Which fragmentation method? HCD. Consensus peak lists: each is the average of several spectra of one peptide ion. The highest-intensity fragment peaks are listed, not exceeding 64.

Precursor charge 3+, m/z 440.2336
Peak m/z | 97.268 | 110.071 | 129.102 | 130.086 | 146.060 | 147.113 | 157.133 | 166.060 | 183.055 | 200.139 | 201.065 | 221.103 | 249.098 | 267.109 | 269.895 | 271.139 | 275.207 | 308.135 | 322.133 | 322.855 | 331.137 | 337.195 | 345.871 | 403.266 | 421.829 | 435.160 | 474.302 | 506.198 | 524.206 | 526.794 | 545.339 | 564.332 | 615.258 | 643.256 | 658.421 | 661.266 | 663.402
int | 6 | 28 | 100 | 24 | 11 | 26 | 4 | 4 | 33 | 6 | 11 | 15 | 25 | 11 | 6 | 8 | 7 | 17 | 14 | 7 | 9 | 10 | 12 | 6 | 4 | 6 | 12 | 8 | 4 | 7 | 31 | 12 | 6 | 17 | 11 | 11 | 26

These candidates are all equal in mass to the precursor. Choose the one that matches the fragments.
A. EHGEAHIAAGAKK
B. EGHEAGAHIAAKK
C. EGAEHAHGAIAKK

The answer is EHGEAHIAAGAKK, option A.

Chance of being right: 99%
Annotation: 110.071 [imm(H)]; 129.102 [y1-H2O]; 130.086 [y1-NH3]; 147.113 [y1]; 200.139 [int. AK]; 249.098 [b2-H2O]; 267.109 [b2]; 271.139 [int. AAGA]; 275.207 [y2]; 322.133 [b6-H2O²⁺]; 331.137 [b6²⁺]; 403.266 [y4]; 435.160 [b4-H2O]; 474.302 [y5]; 506.198 [b5-H2O]; 524.206 [b5]; 526.794 [y11²⁺]; 545.339 [y6]; 643.256 [b6-H2O]; 658.421 [y7]; 661.266 [b6]